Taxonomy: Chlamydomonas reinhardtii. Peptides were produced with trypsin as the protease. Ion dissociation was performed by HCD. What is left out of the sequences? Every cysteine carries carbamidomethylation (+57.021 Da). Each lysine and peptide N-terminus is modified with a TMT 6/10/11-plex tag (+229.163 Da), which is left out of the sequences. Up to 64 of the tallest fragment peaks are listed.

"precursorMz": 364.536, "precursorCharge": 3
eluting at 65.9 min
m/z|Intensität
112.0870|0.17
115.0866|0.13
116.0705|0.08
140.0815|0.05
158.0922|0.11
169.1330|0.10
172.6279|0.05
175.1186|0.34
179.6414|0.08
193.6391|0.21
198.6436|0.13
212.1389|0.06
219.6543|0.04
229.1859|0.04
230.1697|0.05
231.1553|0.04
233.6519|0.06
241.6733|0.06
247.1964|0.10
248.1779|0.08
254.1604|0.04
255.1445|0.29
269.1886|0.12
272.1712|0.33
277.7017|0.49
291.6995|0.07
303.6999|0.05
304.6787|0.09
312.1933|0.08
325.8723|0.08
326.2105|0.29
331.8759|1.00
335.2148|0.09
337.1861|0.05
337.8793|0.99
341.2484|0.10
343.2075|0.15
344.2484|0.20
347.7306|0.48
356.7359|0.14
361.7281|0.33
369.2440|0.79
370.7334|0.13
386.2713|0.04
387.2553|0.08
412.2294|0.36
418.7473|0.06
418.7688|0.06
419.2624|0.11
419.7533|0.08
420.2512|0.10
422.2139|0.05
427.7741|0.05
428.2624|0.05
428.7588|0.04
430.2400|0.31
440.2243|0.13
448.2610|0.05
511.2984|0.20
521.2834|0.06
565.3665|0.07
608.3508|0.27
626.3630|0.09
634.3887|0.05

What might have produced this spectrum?
RPVS(ph)APR, probability 99%

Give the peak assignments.
331.8759 = p-H3PO4+++, 412.2294 = y_4-H3PO4, 175.1186 = y_1, 361.7281 = b_5-H3PO4++, 272.1712 = y_2, 255.1445 = y_2-NH3, 326.2105 = b_4-H3PO4++, 608.3508 = y_6-H3PO4, 193.6391 = b_1++, 511.2984 = y_5-H3PO4, 112.0870 = immonium R-NH3, 343.2075 = y_3, 158.0922 = y_1-NH3, 304.6787 = y_6-H3PO4++, 291.6995 = b_3++, 565.3665 = b_3-NH3, 233.6519 = b_2-NH3++, 230.1697 = intact tag, 386.2713 = b_1, 254.1604 = y_2-H2O

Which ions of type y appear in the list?
y1, y2 and y3.

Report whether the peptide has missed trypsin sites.
It has none.